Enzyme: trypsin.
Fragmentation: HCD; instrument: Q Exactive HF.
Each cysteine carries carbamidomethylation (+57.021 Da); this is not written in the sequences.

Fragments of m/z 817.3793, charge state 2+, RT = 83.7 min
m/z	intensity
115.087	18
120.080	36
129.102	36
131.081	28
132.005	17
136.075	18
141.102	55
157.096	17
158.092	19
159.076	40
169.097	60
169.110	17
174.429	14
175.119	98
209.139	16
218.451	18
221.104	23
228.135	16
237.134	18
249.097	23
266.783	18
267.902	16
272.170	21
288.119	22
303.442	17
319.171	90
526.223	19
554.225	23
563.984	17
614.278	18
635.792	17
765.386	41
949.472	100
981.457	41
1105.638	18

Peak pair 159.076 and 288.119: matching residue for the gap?
For a gap of 129.043, the match is glutamate (E), with residue mass 129.043.

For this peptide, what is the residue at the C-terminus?
The residue is arginine (R).

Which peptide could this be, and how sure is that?
SAEEHVTDFIADGSR - 99%

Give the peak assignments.
imm. F = 120.08 | a(2) = 131.08 | y(1)-NH3 = 158.09 | b(2) = 159.08 | y(1) = 175.12 | int(HV-CO) = 209.14 | int(HV) = 237.13 | b(3) = 288.12 | y(3) = 319.17 | a(5) = 526.22 | b(5) = 554.23 | y(7) = 765.39 | y(9) = 981.46

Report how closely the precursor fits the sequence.
That is an error of +3.7 ppm, since the calculated m/z is 817.3763.

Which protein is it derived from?
Ion transport domain-containing protein (CHLRE_02g112200v5, A0A2K3E314), residues 788 to 802.